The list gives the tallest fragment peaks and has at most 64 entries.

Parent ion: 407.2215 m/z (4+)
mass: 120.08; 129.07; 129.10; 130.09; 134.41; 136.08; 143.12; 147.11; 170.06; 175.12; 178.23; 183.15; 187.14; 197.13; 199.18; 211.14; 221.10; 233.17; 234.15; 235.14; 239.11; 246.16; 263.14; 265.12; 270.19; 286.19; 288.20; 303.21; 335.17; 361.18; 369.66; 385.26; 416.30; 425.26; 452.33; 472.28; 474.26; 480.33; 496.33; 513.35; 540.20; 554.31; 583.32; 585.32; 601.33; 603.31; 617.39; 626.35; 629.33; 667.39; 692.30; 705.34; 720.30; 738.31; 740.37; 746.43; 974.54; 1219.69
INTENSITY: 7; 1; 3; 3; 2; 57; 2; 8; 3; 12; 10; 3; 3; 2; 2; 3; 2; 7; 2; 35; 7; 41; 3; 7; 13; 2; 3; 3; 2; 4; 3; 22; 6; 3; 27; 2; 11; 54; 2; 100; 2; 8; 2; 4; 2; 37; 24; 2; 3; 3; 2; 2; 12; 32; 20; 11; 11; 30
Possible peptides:
1) YVPTHTEDGIPIRK [0.90]
Modifications: none; Theoretical neutral mass: 1624.8573 Da; Precursor mass error: -0.3 ppm; Explained intensity: 43%; Bond coverage: 6 of 13; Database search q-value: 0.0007; Measured neutral mass: 1624.857 Da; Order not shown by the fragments: Y1-V2, P3-T4, H5-I10
Peak assignments: 129.10 is y1-18, 130.09 is y1-17, 136.08 is immonium Y, 147.11 is y1, 235.14 is a2, 263.14 is b2, 286.19 is y2-17, 303.21 is y2, 416.30 is y3, 480.33 is int IPIR, 496.33 is y4-17, 513.35 is y4, 583.32 is y10(2+), 740.37 is b13(2+)

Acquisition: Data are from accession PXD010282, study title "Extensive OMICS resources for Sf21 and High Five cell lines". The study covers Spodoptera frugiperda and Trichoplusia ni. Experimental condition: strain: High Five; material: cells; extract: tryptic peptides, high pH reversed-phase prefractionated; method: MaxQuant Andromeda peak list, HCD FTMS. The sample was digested using trypsin. Fragment m/z values are singly charged equivalents where a charge could be assigned, and as recorded otherwise.